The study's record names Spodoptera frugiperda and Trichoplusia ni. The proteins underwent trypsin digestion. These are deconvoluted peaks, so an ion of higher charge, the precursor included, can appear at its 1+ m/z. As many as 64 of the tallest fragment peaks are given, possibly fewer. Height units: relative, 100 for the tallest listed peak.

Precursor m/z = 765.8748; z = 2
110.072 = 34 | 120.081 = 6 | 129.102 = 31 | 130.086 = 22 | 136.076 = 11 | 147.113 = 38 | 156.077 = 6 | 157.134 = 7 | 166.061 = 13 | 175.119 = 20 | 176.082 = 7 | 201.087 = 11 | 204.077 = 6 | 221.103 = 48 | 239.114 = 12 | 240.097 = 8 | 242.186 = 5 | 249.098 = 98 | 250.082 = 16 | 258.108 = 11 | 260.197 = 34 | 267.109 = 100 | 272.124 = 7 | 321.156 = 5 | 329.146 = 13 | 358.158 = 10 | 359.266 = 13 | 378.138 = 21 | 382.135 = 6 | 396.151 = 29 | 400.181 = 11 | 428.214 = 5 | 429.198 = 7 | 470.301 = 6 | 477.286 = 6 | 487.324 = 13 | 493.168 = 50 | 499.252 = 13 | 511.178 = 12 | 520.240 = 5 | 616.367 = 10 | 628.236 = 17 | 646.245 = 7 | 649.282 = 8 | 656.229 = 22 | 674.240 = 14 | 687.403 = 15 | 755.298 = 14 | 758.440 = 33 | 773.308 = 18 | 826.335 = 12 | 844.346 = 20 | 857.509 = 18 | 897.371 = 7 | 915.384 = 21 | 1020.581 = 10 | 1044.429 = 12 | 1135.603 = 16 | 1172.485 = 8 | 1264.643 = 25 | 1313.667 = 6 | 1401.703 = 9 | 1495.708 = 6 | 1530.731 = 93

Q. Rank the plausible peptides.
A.
1) EHEDYVAAEQVLK, 99%

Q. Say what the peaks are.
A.
110.072: H immonium
129.102: y1-H2O
130.086: y1-NH3
136.076: Y immonium
147.113: y1
201.087: int. AE
239.114: a2
240.097: int. EQ-H2O
242.186: y2-H2O
249.098: b2-H2O
258.108: int. EQ
260.197: y2
267.109: b2
272.124: int. AAE
329.146: int. AEQ
359.266: y3
378.138: b3-H2O
382.135: int. HED
396.151: b3
400.181: int. AAEQ
428.214: int. AEQV
470.301: y4-NH3
487.324: y4
493.168: b4-H2O
511.178: b4
616.367: y5
646.245: a5
656.229: b5-H2O
674.240: b5
687.403: y6
755.298: b6-H2O
758.440: y7
773.308: b6
826.335: b7-H2O
844.346: b7
857.509: y8
897.371: b8-H2O
915.384: b8
1020.581: y9
1044.429: b9
1135.603: y10
1172.485: b10
1264.643: y11
1401.703: y12

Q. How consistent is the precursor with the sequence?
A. With a calculated m/z of 765.8754, the error comes to -0.7 ppm.